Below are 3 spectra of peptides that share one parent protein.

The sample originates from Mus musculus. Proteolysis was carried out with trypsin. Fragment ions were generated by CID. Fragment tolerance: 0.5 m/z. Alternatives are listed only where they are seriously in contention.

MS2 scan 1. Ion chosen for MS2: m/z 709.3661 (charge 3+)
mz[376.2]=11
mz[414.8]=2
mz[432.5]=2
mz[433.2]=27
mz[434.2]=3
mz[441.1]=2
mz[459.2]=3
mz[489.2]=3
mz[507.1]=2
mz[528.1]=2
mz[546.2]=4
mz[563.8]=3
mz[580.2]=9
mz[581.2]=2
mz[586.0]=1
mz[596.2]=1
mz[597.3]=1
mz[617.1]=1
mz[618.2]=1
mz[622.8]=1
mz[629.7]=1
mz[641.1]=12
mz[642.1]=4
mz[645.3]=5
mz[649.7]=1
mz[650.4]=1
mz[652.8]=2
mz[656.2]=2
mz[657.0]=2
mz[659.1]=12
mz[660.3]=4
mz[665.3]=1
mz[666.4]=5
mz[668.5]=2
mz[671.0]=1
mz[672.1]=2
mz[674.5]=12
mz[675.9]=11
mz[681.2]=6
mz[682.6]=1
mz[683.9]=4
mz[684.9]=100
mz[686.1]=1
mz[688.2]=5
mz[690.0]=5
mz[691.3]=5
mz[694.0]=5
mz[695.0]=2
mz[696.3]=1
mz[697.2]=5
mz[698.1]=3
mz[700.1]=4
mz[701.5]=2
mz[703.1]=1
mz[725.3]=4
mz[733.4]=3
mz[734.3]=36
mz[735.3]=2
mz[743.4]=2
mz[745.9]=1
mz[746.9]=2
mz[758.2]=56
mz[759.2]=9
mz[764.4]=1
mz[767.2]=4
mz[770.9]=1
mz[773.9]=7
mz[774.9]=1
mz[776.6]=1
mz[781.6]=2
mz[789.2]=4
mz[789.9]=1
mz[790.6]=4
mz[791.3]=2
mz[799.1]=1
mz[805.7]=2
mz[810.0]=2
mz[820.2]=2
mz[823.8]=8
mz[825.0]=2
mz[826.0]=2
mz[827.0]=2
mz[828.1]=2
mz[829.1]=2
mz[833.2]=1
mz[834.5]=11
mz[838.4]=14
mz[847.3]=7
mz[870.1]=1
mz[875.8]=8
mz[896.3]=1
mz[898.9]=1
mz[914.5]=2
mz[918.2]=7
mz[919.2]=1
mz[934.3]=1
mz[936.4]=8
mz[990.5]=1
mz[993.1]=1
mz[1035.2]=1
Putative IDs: {"[Acetyl]-AESESLVPDTGAVFTFGK[TMT6plex]": 0.99}
Fragment annotation:
- y11^2+, 684.9
- b7, 758.2
- y12^2+, 734.3
- y2, 433.2
- b16-H2O^2+, 838.4
- b6, 659.1
- y1, 376.2
- y11-H2O^2+, 675.9
- y14^2+, 834.5
- b7 iso1, 759.2
- y3, 580.2
- b17^2+, 875.8
- b16^2+, 847.3
- b15^2+, 773.9
- y4, 681.2
- b5, 546.2
- y2 iso1, 434.2
- b4, 459.2
- y3 iso1, 581.2

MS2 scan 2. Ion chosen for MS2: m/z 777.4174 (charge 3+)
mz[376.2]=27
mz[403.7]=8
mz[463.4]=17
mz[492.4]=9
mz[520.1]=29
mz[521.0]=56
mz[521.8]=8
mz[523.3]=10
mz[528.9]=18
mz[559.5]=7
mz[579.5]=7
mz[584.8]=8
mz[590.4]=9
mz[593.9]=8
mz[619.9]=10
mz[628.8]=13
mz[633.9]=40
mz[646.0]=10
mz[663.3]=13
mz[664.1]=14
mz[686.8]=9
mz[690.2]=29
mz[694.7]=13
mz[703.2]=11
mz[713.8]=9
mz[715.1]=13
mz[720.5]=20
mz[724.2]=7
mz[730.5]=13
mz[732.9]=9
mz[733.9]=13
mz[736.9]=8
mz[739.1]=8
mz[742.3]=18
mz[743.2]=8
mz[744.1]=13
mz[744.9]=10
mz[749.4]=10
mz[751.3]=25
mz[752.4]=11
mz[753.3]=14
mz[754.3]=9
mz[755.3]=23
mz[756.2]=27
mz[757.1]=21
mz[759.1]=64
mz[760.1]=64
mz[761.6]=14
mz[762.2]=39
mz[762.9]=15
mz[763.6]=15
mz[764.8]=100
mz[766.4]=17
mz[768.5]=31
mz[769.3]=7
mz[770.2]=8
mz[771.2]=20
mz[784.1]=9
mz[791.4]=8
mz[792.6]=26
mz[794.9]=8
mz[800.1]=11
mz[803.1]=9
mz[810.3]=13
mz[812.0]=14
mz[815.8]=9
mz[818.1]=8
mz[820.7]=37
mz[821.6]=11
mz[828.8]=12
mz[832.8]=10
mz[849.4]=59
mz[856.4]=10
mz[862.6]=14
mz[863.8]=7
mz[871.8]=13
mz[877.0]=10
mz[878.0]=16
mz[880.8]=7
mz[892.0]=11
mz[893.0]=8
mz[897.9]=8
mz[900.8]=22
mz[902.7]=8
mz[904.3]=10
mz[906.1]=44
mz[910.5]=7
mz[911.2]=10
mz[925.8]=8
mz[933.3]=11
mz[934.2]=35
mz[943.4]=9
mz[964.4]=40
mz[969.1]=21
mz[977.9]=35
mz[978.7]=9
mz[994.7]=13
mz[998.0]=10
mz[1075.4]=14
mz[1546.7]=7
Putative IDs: {"[TMT6plex]-LYMFGSNNWGQLGLGSK[TMT6plex]": 0.99}
Fragment annotation:
- b11^2+ or y13-H2O^2+, 764.8
- b13^2+, 849.4
- b14^2+, 906.1
- b12^2+, 820.7
- b15^2+, 934.2
- b16^2+, 977.9
- y5, 690.2
- y3, 520.1
- y1, 376.2
- b16-H2O^2+, 969.1
- b4-H2O, 766.4
- y2, 463.4
- b12-H2O^2+, 812.0
- y16^2+, 994.7
- b4, 784.1
- b6-H2O, 910.5
- y13, 1546.7

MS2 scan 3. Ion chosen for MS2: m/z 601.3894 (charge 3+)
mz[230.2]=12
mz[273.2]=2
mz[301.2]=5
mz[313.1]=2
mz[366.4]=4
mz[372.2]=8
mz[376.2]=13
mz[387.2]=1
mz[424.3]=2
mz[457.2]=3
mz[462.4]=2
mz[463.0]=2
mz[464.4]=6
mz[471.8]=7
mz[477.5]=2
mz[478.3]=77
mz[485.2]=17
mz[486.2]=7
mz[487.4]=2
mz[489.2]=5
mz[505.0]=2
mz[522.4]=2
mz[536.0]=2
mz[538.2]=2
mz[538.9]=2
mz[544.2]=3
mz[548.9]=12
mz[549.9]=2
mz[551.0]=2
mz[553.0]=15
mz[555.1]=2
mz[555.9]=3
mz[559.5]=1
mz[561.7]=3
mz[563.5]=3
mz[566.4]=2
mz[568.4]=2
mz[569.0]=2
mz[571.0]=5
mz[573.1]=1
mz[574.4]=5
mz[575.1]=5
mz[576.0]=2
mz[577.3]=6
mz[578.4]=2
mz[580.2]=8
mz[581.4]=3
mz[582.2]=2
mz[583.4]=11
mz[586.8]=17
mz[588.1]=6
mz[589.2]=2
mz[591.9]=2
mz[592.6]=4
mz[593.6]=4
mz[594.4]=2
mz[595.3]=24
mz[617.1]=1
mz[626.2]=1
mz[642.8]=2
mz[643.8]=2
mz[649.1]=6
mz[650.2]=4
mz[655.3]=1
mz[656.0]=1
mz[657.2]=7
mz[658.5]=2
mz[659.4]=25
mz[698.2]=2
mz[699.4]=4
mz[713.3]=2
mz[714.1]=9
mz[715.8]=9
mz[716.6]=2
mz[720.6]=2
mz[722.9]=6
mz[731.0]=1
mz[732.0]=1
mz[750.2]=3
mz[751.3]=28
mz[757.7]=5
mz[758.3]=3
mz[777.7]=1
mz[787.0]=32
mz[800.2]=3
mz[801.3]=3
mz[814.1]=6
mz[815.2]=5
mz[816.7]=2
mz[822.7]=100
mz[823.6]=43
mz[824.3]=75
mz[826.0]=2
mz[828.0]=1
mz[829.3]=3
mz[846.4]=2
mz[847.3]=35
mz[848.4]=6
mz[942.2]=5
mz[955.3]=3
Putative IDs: {"[TMT6plex]-AAIIK[TMT6plex]PTC[Carbamidomethyl]IK[TMT6plex]": 0.99}
Fragment annotation:
- b5^2+, 478.3
- y5, 847.3
- y9^2+, 751.3
- y7^2+, 659.4
- p-H2O^3+, 595.3
- b3, 485.2
- y1, 376.2
- b9^2+, 714.1
- y8^2+, 715.8
- b2, 372.2
- b3 iso1, 486.2
- y5 iso1, 848.4
- b1, 301.2
- y2, 489.2
- a3, 457.2
- y4, 750.2
- y5^2+, 424.3
- a1, 273.2

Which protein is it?
X-linked retinitis pigmentosa GTPase regulator (Rpgr, Q9R0X5).

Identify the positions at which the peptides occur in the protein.
AESESLVPDTGAVFTFGK (2-19), LYMFGSNNWGQLGLGSK (56-72), AAIIKPTCIK (73-82).

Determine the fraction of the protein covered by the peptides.
They cover 45 of 1001 residues (4%).